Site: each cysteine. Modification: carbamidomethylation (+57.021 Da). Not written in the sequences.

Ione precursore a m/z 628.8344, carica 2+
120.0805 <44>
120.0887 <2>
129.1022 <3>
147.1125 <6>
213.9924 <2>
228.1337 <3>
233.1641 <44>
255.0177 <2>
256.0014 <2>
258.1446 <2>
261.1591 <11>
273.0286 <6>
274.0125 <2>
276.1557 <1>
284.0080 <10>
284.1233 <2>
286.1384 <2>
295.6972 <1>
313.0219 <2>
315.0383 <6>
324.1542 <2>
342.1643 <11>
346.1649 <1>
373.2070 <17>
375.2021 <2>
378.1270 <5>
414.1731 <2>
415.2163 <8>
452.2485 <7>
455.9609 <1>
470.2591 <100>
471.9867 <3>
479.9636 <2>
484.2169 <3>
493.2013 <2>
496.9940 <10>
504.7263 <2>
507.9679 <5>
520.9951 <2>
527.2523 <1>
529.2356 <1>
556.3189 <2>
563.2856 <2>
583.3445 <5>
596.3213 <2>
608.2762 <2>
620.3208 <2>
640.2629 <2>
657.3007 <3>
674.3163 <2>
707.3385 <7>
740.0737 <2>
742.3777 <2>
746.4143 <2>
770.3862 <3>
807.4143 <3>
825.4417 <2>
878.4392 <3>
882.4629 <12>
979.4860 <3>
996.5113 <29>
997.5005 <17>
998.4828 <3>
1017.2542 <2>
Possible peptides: {"FLNGNQLPPEK": "99%"}
PTMs: none; Theoretical neutral mass: 1255.6561 Da; Error: -1.5 ppm; Matched intensity: 68%; Bond coverage: 8 of 10; Taxon: Homo sapiens; Observed mass: 1255.654 Da; Order taken from the database: F1-L2, N5-Q6
Fragment ions: 147.1125 [y1 +K], 276.1557 [y2 +E], 373.2070 [y3 +P], 470.2591 [y4 +P], 583.3445 [y5 +L], 825.4417 [y7 +NQ], 882.4629 [y8 +G], 996.5113 [y9 +N], 261.1591 [b2 +FL], 375.2021 [b3 +N], 674.3163 [b6 +GNQ], 129.1022 [y1-H2O], 258.1446 [y2-H2O], 452.2485 [y4-H2O], 979.4860 [y9-NH3], 529.2356 [b5-NH3], 657.3007 [b6-NH3], 770.3862 [b7-NH3], 233.1641 [a2], 620.3208 [parent-NH3^2], 228.1337 [internal-LN], 324.1542 [internal-PPE], 414.1731 [internal-NGNQ], 120.0805 [Imm-F]

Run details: Sample: Homo sapiens. Fragment ions were generated by HCD.